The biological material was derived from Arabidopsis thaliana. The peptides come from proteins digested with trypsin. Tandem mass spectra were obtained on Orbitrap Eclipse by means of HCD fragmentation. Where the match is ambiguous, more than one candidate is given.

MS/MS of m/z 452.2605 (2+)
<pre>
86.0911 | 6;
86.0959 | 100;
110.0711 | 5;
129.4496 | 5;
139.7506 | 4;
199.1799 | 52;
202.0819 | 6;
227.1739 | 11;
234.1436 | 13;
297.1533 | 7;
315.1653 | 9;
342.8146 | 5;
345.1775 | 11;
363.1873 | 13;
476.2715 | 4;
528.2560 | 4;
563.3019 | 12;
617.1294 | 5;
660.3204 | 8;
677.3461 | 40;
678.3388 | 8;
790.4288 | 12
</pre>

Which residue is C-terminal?
K (lysine).

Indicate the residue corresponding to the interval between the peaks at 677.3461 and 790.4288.
The spacing of 113.0827 matches leucine or isoleucine (L/I), whose residue mass is 113.0841.

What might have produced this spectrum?
LLNSIESK, confident

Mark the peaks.
86.0959 is imm. L/I; 199.1799 is a2; 202.0819 is int. NS; 227.1739 is b2; 234.1436 is y2; 297.1533 is int. LNS-H2O; 315.1653 is int. LNS; 345.1775 is y3-H2O; 363.1873 is y3; 476.2715 is y4; 563.3019 is y5; 660.3204 is y6-NH3; 677.3461 is y6; 790.4288 is y7

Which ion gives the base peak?
m/z 86.0959 = imm. L/I; the immonium ion of leucine or isoleucine.

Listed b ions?
b2.

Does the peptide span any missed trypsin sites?
Count: 0.